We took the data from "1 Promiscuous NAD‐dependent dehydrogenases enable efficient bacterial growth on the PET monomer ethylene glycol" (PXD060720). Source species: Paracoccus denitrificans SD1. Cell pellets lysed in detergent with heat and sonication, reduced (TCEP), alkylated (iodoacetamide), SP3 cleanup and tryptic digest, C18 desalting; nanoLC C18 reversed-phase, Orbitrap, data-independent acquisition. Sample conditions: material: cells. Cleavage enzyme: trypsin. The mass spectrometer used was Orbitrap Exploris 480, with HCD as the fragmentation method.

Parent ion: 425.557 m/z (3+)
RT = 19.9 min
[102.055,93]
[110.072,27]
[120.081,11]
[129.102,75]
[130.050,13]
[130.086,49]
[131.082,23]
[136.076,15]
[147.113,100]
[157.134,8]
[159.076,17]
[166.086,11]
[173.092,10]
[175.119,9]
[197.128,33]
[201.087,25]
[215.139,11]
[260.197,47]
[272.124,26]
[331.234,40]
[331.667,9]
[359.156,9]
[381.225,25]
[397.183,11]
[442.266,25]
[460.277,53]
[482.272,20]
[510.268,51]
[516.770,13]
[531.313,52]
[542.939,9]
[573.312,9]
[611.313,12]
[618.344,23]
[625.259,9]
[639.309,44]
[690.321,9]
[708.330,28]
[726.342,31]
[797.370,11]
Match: ELREESAEALK - 99%
PTMs: none
Chemical formula: C53H91N15O21
Bond coverage: 8 of 10
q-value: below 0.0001
Organism: Paracoccus denitrificans
Neutral mass: 1273.649 Da
Order taken from the database: R3-E5
Fragment annotation: 102.055 a1; 129.102 y1-H2O; 130.086 y1-NH3; 131.082 internal SA-CO; 147.113 y1; 159.076 internal SA; 173.092 internal AE-CO; 201.087 internal AE; 215.139 a2; 260.197 y2; 272.124 internal AEA; 331.234 y3; 359.156 internal SAEA; 381.225 b3-H2O; 442.266 y4-H2O; 460.277 y4; 510.268 b4-H2O; 516.770 y9++; 531.313 y5; 573.312 y10++; 618.344 y6; 639.309 b5-H2O; 726.342 b6-H2O